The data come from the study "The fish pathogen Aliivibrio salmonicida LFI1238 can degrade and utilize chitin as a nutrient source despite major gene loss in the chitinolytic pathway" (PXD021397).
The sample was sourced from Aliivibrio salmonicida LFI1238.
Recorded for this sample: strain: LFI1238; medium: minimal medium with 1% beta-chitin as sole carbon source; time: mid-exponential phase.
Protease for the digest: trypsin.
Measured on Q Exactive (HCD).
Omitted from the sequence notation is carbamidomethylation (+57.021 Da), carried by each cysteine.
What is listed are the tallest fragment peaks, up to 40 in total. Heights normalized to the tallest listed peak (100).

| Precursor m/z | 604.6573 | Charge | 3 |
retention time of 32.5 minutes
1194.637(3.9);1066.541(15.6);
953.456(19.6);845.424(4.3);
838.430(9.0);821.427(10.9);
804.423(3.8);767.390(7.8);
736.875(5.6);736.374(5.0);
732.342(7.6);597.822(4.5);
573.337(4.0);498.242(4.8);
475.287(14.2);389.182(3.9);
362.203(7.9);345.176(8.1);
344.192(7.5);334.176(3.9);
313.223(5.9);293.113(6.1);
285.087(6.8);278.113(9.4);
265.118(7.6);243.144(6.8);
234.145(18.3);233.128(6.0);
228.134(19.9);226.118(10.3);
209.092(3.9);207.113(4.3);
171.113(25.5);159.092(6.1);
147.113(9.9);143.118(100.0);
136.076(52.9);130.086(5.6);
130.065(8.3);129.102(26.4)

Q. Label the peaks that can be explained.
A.
  147.113 y1 +K
  234.145 y2 +S
  362.203 y3 +Q
  475.287 y4 +L
  767.390 y6 +YE
  838.430 y7 +A
  953.456 y8 +D
  1066.541 y9 +L
  1194.637 y10 +K
  597.822 y10^2+
  736.374 y12^2+ +YN
  821.427 y14^2+ +GL
  171.113 b2 +GI
  228.134 b3 +G
  129.102 y1-H2O
  130.086 y1-NH3
  344.192 y3-H2O
  345.176 y3-NH3
  143.118 a2
  243.144 internal NK
  265.118 internal YE-CO
  278.113 internal YN
  293.113 internal YE
  334.176 internal GLY
  136.076 Y immonium
  736.875 y12^2+ 13C

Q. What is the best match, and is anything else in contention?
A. GIGLYNKLDAYELQSK
How sure: confident
Alternative assignments: none found

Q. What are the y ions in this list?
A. y1, y2, y3, y4, y6, y7, y8, y9, y10, y12 and y14.